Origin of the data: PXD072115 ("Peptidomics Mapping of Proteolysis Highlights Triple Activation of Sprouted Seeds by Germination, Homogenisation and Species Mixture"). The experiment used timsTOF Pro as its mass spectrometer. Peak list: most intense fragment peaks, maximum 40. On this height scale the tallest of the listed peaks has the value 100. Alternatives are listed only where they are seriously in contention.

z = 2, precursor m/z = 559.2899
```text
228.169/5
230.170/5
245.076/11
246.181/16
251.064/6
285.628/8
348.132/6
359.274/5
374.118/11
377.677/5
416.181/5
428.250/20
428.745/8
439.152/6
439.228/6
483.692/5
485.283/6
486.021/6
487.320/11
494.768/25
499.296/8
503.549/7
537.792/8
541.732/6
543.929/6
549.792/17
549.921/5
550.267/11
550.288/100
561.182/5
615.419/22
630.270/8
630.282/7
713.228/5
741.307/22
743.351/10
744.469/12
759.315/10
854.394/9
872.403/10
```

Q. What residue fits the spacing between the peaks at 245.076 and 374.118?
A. The separation is 129.042, consistent with glutamate (E) at residue mass 129.043.

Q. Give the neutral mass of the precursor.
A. Neutral mass: 1116.565 Da; formula: (m/z − 1.00728) × 2.

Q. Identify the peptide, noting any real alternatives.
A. EDEEKGAIVK
Certainty: 0.99
Other candidates: -

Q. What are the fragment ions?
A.
246.181  y2
487.320  y5
615.419  y6
744.469  y7
494.768  y9++
245.076  b2
374.118  b3
759.315  b7
872.403  b8
228.169  y2-H2O
428.250  y8-H2O++
428.745  y8-NH3++
741.307  b7-H2O
854.394  b8-H2O
550.288  parent-H2O++

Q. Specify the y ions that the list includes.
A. y2, y5, y6, y7 and y9.

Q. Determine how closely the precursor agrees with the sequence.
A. Theoretical m/z 559.2904; mass error -0.9 ppm.

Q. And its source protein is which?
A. Legumin (leg3, Q9SMJ4, Cicer arietinum), residues 237 to 246; the same sequence is also encoded elsewhere (other genes: 7).

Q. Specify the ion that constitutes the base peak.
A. The peak at m/z 550.288 belongs to parent-H2O++, i.e. the whole peptide after loss of water.